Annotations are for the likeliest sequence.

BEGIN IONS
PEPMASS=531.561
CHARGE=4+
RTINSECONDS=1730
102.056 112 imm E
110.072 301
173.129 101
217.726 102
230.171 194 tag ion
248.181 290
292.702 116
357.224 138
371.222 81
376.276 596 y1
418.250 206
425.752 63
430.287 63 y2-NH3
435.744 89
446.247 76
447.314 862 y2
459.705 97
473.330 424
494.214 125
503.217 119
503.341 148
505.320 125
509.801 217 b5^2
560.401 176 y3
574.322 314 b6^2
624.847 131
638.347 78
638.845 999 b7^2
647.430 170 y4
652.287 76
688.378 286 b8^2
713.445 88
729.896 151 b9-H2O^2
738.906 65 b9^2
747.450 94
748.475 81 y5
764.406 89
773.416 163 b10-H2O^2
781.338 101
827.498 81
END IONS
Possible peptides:
- (tmt)-K(tmt)QSTDEEVTSLAK(tmt), 0.99
Modifications: a TMT 6/10/11-plex tag on the N-terminus, a TMT 6/10/11-plex tag on K1 and a TMT 6/10/11-plex tag on K13
Bond coverage: 8 of 12
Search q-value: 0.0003
Protein: Transcription elongation factor A protein 1 (Tcea1, Q4KLL0)
Organism: Rattus norvegicus
Precursor neutral mass: 2122.215 Da
Stretches of unproven order: K1-D5

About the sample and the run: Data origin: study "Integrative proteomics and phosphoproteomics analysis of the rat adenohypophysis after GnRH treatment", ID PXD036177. In terms of species, the sample is from Rattus norvegicus. Conditions of this sample: material: adenohypophysis; multiplexed conditions: negative control and GnRH (gonadorelin) treated. The peptides come from proteins digested with trypsin. How were the spectra acquired? On Q Exactive HF, using HCD.